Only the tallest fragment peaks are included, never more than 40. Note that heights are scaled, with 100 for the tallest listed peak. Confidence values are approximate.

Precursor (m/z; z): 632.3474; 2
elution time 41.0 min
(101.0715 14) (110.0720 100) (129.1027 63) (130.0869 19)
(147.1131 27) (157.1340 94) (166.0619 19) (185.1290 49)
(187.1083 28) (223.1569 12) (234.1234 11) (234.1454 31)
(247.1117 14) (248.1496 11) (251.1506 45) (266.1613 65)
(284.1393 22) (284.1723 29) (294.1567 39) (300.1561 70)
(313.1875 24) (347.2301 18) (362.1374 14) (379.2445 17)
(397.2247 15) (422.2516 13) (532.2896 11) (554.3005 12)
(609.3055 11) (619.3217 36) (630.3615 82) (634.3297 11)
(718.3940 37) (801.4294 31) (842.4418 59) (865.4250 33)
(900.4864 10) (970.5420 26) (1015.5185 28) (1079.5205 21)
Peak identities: 147.1131 (y1 +K), 234.1454 (y2 +S), 347.2301 (y3 +L), 630.3615 (y5 +PW), 842.4418 (y7 +PD), 970.5420 (y8 +K), 554.3005 (y9²⁺ +H), 294.1567 (b2 +(+43.01)-IH), 422.2516 (b3 +K), 634.3297 (b5 +PD), 130.0869 (y1-NH3), 129.1027 (a1), 266.1613 (a2), 284.1393 (internal PW), 397.2247 (internal PWL), 609.3055 (internal PDPWL), 110.0720 (immonium H)
Likeliest peptide: (+43.01)-IHKPDPWLSK
Confidence in the match: near certain, 99%
Other candidates: none
Chemical formula: C59H90N16O15 | Monoisotopic mass: 1262.6772 Da | From protein: Peroxisomal bifunctional enzyme (EHHADH, Q08426) | Location: 589-598 | Precursor neutral mass: 1262.680 Da | Order not fixed by the main ion series: P4-D5, P6-W7

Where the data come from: The sample comes from Homo sapiens. Proteolysis was carried out with trypsin. MS/MS fragmentation: HCD.